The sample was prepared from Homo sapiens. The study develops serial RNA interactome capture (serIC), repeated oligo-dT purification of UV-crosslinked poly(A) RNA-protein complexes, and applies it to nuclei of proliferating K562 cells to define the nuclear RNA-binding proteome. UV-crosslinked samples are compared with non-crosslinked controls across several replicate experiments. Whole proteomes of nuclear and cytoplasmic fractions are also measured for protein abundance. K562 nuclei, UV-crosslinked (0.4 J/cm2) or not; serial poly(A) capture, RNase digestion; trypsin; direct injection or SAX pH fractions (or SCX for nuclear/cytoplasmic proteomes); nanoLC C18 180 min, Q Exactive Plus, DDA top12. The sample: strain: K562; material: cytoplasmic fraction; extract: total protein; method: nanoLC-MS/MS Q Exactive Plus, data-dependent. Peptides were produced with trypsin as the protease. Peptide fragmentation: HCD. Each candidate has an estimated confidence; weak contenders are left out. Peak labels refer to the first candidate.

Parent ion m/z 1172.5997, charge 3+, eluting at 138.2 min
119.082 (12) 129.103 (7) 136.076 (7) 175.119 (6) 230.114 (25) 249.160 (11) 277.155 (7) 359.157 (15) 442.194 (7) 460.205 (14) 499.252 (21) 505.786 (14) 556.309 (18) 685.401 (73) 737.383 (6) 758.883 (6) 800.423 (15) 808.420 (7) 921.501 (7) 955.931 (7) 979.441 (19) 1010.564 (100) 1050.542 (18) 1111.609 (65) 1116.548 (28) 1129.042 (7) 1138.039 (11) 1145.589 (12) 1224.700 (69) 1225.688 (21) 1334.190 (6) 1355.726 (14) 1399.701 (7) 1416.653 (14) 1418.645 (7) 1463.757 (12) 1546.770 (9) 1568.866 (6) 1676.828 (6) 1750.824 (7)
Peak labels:
y1 +R: 175.119
y6: 685.401
y7 +D: 800.423
y9 +PL: 1010.564
y9++: 505.786
y10 +T: 1111.609
y10++: 556.309
y11 +I: 1224.700
y15: 1568.866
b2 +TQ: 230.114
b3 +E: 359.157
b4 +T: 460.205
b9: 1116.548
b12 +PSV: 1399.701
b13 +F: 1546.770
y20-NH3++: 1050.542
y25-NH3++: 1334.190
b4-H2O: 442.194
b21-NH3++: 1138.039
Peptide call: TQETMLQQRPSVFQGTN[Deamidated]GTSVITPLDPTAQLR (more likely than not); alternatively TQETMLQQRPSVFQ[Deamidated]GTNGTSVITPLDPTAQLR (less likely)
Protein's organism: Homo sapiens